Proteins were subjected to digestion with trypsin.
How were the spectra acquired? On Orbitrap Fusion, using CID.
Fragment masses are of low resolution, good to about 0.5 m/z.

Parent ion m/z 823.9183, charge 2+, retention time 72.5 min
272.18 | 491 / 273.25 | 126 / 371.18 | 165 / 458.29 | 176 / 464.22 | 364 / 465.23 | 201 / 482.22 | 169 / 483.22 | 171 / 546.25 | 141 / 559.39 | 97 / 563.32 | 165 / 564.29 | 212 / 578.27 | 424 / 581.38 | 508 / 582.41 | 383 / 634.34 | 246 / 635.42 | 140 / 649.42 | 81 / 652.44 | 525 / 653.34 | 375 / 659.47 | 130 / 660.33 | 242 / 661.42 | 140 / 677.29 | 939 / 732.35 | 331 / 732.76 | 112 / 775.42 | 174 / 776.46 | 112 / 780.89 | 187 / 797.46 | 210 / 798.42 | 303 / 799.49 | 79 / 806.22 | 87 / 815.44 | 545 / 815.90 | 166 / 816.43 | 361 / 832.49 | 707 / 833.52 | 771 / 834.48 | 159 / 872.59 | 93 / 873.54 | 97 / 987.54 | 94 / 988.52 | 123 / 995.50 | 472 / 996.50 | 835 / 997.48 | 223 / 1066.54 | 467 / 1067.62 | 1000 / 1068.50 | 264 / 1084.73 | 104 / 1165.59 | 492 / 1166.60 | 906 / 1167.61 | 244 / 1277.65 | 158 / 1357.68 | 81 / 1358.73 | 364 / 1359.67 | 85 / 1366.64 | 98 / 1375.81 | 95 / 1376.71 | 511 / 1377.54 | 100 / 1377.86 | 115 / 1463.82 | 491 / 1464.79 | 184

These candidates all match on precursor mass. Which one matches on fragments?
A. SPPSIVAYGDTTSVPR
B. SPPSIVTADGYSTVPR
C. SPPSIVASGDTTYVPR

A

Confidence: 0.99
Interpreted peaks:
832.49  y8
652.44  b7
581.38  b6
1165.59  y11
272.18  y2
995.50  y9
1066.54  y10
464.22  b5-H2O
732.35  y14²⁺
634.34  b7-H2O
660.33  y6
564.29  b6-NH3
797.46  b8-H2O
780.89  y15²⁺
458.29  y4
775.42  y7
482.22  b5
563.32  b6-H2O
371.18  y3
776.46  y7+i
559.39  y5
1375.81  b14
987.54  b10
872.59  b9
1357.68  b14-H2O